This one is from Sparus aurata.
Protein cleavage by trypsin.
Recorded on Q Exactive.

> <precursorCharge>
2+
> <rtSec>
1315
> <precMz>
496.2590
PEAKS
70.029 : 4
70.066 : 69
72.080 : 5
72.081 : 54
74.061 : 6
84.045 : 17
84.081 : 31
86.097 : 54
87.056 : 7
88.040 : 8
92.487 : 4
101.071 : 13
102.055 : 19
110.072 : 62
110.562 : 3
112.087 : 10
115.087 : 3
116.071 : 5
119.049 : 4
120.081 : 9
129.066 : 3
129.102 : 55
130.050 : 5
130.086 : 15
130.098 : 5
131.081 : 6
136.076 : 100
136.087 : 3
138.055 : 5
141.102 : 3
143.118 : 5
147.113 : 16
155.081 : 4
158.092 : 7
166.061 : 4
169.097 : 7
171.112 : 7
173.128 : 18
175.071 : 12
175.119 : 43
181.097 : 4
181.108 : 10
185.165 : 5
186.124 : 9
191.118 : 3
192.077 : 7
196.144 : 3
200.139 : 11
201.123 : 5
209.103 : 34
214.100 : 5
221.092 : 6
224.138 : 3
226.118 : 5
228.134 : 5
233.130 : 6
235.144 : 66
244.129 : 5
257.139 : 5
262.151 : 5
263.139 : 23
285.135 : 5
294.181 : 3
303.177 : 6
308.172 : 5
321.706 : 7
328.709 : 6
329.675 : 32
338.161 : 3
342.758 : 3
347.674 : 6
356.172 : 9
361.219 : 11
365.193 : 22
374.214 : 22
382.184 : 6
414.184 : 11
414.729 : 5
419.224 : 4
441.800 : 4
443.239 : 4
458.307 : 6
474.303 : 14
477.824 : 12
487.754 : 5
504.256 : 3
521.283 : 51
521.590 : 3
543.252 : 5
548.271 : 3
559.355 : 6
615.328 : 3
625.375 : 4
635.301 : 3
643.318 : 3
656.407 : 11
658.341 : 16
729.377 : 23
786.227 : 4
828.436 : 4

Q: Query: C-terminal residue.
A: Arginine, written R.

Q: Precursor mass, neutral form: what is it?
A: With 1.00728 as the proton mass, (m/z − 1.00728) × 2 = 990.503 Da.

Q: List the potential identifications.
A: YVAHFAQR
Match confidence: 0.99

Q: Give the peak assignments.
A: 175.119 (y1), 303.177 (y2), 374.214 (y3), 521.283 (y4), 658.341 (y5), 329.675 (y5^2), 729.377 (y6), 365.193 (y6^2), 414.729 (y7^2), 263.139 (b2), 158.092 (y1-NH3), 504.256 (y4-NH3), 235.144 (a2), 143.118 (int. VA-CO), 171.112 (int. VA), 181.108 (int. AH-CO), 209.103 (int. AH), 257.139 (int. HF-CO), 285.135 (int. HF), 308.172 (int. VAH), 356.172 (int. AHF), 72.081 (immonium V), 84.045 (immonium Q-NH3), 101.071 (immonium Q), 110.072 (immonium H), 112.087 (immonium R-NH3), 120.081 (immonium F), 136.076 (immonium Y)
Likely interfering peptide: QREEVGKPTAVIR, 3+, precursor 494.95. Ions: 458.307 (y4), 543.252 (b4), 559.355 (y5), 656.407 (y6)